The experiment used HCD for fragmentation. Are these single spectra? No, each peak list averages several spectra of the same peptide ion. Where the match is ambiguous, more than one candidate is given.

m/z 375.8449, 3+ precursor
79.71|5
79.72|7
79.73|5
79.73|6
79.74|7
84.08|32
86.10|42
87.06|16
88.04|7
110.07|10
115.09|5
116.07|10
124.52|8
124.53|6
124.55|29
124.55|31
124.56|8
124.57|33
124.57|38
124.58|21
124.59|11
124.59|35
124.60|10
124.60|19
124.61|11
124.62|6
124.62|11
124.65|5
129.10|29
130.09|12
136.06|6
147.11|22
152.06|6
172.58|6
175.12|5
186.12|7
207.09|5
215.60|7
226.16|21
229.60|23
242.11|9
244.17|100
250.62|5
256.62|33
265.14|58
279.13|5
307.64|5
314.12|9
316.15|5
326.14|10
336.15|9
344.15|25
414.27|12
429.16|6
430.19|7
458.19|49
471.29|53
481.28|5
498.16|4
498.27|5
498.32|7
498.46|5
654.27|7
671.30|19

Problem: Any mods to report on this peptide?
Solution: Yes, the following: phosphorylation on S1.

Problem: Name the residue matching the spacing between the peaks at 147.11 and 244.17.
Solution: Here the gap is 97.06, a match for proline (P) with its residue mass of 97.05.

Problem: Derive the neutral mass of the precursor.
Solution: In daltons, 1124.513, from (m/z − 1.00728) × 3.

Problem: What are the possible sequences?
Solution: S(+79.97)HHNVGGLPK
Chance of being right: 0.99

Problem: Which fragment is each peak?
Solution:
84.08 Imm-K-NH3
86.10 Imm-L/I
87.06 Imm-N
110.07 Imm-H
129.10 y1-H2O
130.09 y1-NH3
147.11 y1
172.58 b3-H3PO4++
207.09 b2-H3PO4
226.16 y2-H2O
229.60 b4-H3PO4++
244.17 y2
279.13 b5-H3PO4++
307.64 b6-H3PO4++
336.15 b7-H3PO4++
344.15 b3-H3PO4
414.27 y4
458.19 b4-H3PO4
471.29 y5
671.30 b7-H3PO4

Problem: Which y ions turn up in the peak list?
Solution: y1, y2, y4 and y5.

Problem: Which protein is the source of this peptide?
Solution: GMP synthase [glutamine-hydrolyzing] (guaA, P04079), residues 357 to 366.

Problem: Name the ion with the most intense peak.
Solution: For m/z 244.17, the assignment is y2: the last 2 residues (PK), charge 1+.